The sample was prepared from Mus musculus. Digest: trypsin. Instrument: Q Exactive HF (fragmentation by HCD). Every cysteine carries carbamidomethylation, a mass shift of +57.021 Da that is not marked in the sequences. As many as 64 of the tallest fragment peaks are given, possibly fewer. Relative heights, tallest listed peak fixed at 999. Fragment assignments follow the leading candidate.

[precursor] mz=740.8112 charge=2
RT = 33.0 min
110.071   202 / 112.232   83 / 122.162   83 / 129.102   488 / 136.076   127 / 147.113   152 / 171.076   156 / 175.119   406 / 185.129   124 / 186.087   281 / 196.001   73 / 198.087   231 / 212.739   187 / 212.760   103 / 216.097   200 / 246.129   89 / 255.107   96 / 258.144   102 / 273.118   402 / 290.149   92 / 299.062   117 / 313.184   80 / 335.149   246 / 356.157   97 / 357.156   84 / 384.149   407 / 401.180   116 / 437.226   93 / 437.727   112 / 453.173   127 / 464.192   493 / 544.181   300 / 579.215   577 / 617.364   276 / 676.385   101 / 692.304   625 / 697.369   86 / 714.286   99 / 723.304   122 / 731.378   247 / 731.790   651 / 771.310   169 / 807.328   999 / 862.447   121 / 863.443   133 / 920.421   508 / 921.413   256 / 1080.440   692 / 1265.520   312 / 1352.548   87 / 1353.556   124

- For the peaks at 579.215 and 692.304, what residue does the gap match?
  gap=113.089; residue=leucine or isoleucine (L/I); residue mass=113.084

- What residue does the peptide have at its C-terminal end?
  R, arginine.

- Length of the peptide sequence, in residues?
  Residues: 12.

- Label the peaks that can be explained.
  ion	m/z
y1 +R	175.119
y2 +C	335.149
y3 +E	464.192
y4 +D	579.215
y5 +I	692.304
y6 +D	807.328
y7 +L	920.421
y8 +C	1080.440
y10 +GQ	1265.520
y11 +S	1352.548
b2 +QS	216.097
b3 +G	273.118
b4 +Q	401.180
b2-H2O	198.087
b3-H2O	255.107
b4-NH3	384.149
b5-NH3	544.181
b7-H2O	771.310
internal GQ	186.087
y11 M+1	1353.556

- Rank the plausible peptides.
  QSGQCLDIDECR, almost certain, 99%

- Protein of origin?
  Fibulin-5 (Fbln5, Q9WVH9), residues 36 to 47.

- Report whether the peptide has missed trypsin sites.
  No missed cleavages.

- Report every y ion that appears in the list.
  y1, y2, y3, y4, y5, y6, y7, y8, y10 and y11.

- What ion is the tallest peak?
  What appears at m/z 807.328 is y6, namely the last 6 residues (DIDECR), charge 1+.